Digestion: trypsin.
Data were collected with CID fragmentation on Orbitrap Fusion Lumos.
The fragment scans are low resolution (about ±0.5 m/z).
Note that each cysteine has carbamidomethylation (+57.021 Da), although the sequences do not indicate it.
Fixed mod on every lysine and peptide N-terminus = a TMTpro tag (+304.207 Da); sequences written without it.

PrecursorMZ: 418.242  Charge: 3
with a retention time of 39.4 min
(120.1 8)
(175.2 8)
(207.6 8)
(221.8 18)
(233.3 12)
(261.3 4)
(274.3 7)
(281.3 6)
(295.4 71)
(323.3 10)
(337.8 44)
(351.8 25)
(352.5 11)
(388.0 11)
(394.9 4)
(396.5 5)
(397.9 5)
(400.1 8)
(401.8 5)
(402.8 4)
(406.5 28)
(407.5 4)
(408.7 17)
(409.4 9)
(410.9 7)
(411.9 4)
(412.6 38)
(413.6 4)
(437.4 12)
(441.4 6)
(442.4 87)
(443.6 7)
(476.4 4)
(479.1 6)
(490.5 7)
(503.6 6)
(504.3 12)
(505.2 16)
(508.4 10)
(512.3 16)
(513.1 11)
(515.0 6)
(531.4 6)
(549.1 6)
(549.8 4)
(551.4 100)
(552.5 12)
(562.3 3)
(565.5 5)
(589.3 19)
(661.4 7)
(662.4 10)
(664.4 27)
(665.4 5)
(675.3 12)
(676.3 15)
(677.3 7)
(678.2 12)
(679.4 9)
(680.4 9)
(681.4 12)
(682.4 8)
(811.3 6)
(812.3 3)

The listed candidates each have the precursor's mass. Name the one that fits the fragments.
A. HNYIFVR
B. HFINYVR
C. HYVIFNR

Best fit: B

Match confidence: almost certain
Explained peaks:
120.1: immonium F
175.2: y1
221.8: b1 2+
274.3: y2
295.4: b2 2+
351.8: b3 2+
406.5: y6 2+
408.7: b4 2+
412.6: parent-H2O 3+
437.4: y3
442.4: b1
490.5: b5 2+
551.4: y4
552.5: y4 iso1
589.3: b2
664.4: y5
665.4: y5 iso1